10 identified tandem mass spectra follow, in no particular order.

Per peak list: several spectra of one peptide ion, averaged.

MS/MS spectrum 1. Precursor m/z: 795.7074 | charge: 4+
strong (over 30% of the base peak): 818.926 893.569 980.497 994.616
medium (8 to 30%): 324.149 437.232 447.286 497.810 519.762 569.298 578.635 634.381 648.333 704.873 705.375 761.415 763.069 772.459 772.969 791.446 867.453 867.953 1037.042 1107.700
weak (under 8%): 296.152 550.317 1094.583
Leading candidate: AVEKPVYNHVTGLLDPPELITPPNILVIK
How sure: 0.90
Fragment assignments: {"internal-TPP": 296.152, "internal-PPE": 324.149, "internal-PPEL": 437.232, "y8 2+": 447.286, "y9 2+": 497.810, "b9 2+": 519.762, "internal-PPELI": 550.317, "b10 2+": 569.298, "b16 3+": 578.635, "internal-PPNILV": 634.381, "b12 2+": 648.333, "b13 2+": 704.873, "b13 2+ iso1": 705.375, "b14 2+": 761.415, "b21 3+": 763.069, "y14 2+": 772.459, "y14 2+ iso1": 772.969, "parent-NH3 4+": 791.446, "b15 2+": 818.926, "b16 2+": 867.453, "b16 2+ iso1": 867.953, "y8": 893.569, "b18 2+": 980.497, "y9": 994.616, "b19 2+": 1037.042, "y10": 1107.700}

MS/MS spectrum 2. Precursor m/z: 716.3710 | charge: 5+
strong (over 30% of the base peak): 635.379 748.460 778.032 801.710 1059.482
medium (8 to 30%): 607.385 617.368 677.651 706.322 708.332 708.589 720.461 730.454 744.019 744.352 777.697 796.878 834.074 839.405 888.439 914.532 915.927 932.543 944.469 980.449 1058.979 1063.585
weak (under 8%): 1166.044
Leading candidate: AVLHTLIPSMIATISAETHSFQGFHHVDNLYK
How sure: 0.90
Fragment assignments: {"a6": 607.385, "b6-H2O": 617.368, "b6": 635.379, "y18 3+": 706.322, "a7": 720.461, "b7-H2O": 730.454, "y19 3+": 744.019, "y12-NH3 2+": 744.352, "b7": 748.460, "y20 3+": 777.697, "y20 3+ iso1": 778.032, "y7": 888.439, "b9-H2O": 914.532, "b9": 932.543, "y18 2+": 1058.979, "y18 2+ iso1": 1059.482, "b10": 1063.585, "y20 2+": 1166.044}

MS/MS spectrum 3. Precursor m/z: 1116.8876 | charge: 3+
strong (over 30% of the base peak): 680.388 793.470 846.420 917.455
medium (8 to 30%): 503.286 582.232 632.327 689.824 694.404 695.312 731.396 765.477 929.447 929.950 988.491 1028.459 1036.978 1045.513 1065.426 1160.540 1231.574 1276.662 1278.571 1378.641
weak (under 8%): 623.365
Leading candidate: AVGLPELLPEEQPPEEEIFADGAADVEGSAIR
How sure: 0.90
Fragment assignments: {"y5": 503.286, "internal-PPEEE": 582.232, "y6": 632.327, "b7": 680.388, "y14 2+": 689.824, "internal-PPEEEI": 695.312, "y7": 731.396, "a8": 765.477, "b8": 793.470, "y8": 846.420, "y9": 917.455, "y10": 988.491, "y20-NH3 2+": 1028.459, "y20 2+": 1036.978, "y11": 1045.513, "y12": 1160.540, "y13": 1231.574, "b12": 1276.662, "y24 2+": 1278.571, "y14": 1378.641}

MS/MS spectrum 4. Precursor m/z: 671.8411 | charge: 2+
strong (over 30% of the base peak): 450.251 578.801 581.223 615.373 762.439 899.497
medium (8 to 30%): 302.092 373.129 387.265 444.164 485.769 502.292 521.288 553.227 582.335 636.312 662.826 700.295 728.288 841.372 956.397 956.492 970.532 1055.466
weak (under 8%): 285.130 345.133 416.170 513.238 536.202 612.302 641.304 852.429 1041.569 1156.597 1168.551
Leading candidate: ADDAAHFLDVIR
How sure: 0.99
Fragment assignments: {"internal-HF": 285.130, "b3": 302.092, "a4": 345.133, "b4": 373.129, "y3": 387.265, "a5": 416.170, "b5": 444.164, "y7 2+": 450.251, "y8 2+": 485.769, "y4": 502.292, "internal-HFLD": 513.238, "y9 2+": 521.288, "a6": 553.227, "y10 2+": 578.801, "b6": 581.223, "y5": 615.373, "y11 2+": 636.312, "parent-H2O 2+": 662.826, "a7": 700.295, "b7": 728.288, "y6": 762.439, "b8": 841.372, "y7": 899.497, "b9": 956.397, "y8": 970.532, "y9": 1041.569, "b10": 1055.466, "y10": 1156.597, "b11": 1168.551}

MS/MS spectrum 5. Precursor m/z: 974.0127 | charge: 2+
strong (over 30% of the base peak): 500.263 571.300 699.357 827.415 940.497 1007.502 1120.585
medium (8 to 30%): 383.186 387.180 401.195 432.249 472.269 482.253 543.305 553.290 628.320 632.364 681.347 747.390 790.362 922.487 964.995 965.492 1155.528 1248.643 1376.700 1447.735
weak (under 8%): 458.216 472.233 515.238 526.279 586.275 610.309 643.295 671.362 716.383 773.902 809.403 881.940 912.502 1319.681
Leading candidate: ALSEVAGAQLPYDSLSAVR
How sure: 0.99
Fragment assignments: {"b4-H2O": 383.186, "internal-SEVA": 387.180, "b4": 401.195, "y4": 432.249, "a5": 472.269, "b5-H2O": 482.253, "b5": 500.263, "a6": 543.305, "b6-H2O": 553.290, "b6": 571.300, "b7-H2O": 610.309, "b7": 628.320, "y6": 632.364, "a8": 671.362, "b8-H2O": 681.347, "b8": 699.357, "y7": 747.390, "y15 2+": 773.902, "b9-H2O": 809.403, "b9": 827.415, "y17 2+": 881.940, "a10": 912.502, "b10-H2O": 922.487, "b10": 940.497, "parent-H2O 2+": 964.995, "parent-NH3 2+": 965.492, "y9": 1007.502, "y10": 1120.585, "y11": 1248.643, "y12": 1319.681, "y13": 1376.700, "y14": 1447.735}

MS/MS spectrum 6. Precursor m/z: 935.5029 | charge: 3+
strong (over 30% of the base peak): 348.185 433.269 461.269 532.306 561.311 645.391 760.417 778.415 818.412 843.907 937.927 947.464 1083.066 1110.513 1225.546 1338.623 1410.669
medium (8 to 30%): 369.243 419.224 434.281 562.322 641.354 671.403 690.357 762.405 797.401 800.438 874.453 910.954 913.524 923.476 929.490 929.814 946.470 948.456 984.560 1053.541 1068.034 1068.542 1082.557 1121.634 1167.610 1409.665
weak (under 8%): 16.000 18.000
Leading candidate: ALSQAGIHAEFLSASSLHALEPALSVGK
How sure: 0.90
Fragment assignments: {"internal-FLS": 348.185, "internal-FLSA": 419.224, "y11 2+": 561.311, "b7": 641.354, "y7": 671.403, "b8": 778.415, "y8": 800.438, "b18 2+": 910.954, "y9": 913.524, "parent-H2O 3+": 929.490, "parent-NH3 3+": 929.814, "b19 2+": 946.470, "y10": 984.560, "y21 2+": 1082.557, "y21 2+ iso1": 1083.066, "y11": 1121.634, "y23 2+": 1167.610}

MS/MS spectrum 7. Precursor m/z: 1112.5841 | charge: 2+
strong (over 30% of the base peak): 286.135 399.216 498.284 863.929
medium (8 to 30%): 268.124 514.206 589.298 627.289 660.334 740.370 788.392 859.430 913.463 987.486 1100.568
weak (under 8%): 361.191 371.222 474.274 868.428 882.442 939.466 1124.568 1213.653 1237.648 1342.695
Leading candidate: (ac)-ATAIVPTDAELLQAQADLWR
How sure: 0.99
Fragment assignments: {"b3-H2O": 268.124, "b3": 286.135, "y2": 361.191, "a4": 371.222, "b4": 399.216, "y3": 474.274, "b5": 498.284, "internal-PTDAE": 514.206, "y4": 589.298, "internal-PTDAEL": 627.289, "y5": 660.334, "y6": 788.392, "y7": 859.430, "y15 2+": 863.929, "b9": 882.442, "y16 2+": 913.463, "y8": 987.486, "y9": 1100.568, "b11": 1124.568, "y10": 1213.653, "b12": 1237.648, "y11": 1342.695}

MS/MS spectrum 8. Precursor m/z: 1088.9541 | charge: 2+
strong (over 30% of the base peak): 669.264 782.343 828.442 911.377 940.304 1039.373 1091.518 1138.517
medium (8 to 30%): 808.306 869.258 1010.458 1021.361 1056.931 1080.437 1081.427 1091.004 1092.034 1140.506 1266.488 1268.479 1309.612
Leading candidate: DADSDSYDAVQVELGC(cam)TM(ox)GK
How sure: 0.90
Fragment assignments: {"y6": 669.264, "y7": 782.343, "b8": 869.258, "y8": 911.377, "b9": 940.304, "y9": 1010.458, "b10-H2O": 1021.361, "b10": 1039.373, "parent-CH4SO 2+": 1056.931, "parent-NH3 2+": 1080.437, "y10": 1138.517, "b12": 1266.488}

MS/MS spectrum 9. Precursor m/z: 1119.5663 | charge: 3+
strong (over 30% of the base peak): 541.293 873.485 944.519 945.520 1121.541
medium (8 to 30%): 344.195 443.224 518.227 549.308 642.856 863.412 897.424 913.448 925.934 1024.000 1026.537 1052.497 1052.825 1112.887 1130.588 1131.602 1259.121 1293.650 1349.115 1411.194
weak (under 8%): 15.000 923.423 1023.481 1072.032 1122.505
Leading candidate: AVAEAVATEALGMHNAGQAGLTYWAPNINIFR
How sure: 0.90
Fragment assignments: {"internal-YWAP": 518.227, "b6": 541.293, "y4": 549.308, "y7": 873.485, "b10": 913.448, "y8": 944.519, "y8 iso1": 945.520, "b22-H2O 2+": 1023.481, "b22-NH3 2+": 1024.000, "b11": 1026.537, "y19 2+": 1072.032, "y9": 1130.588, "y9 iso1": 1131.602, "y10": 1293.650}

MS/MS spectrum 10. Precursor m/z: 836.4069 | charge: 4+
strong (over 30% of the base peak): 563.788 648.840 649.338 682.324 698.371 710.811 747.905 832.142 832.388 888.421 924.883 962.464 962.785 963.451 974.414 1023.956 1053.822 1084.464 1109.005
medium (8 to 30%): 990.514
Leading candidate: ALMAAHSPPLHGLVVPSEDAHQSEYVSEQDK
How sure: 0.90
Fragment assignments: {"b11 2+": 563.788, "b13 2+": 648.840, "b13 2+ iso1": 649.338, "b7": 682.324, "b14 2+": 698.371, "y12 2+": 710.811, "b15 2+": 747.905, "parent-NH3 4+": 832.142, "parent-NH3 4+ iso1": 832.388, "y16 2+": 924.883, "y17 2+": 974.414, "y18 2+": 1023.956, "y9": 1084.464, "y20 2+": 1109.005}

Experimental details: organism=Zea mays. Ions fragmented via CID.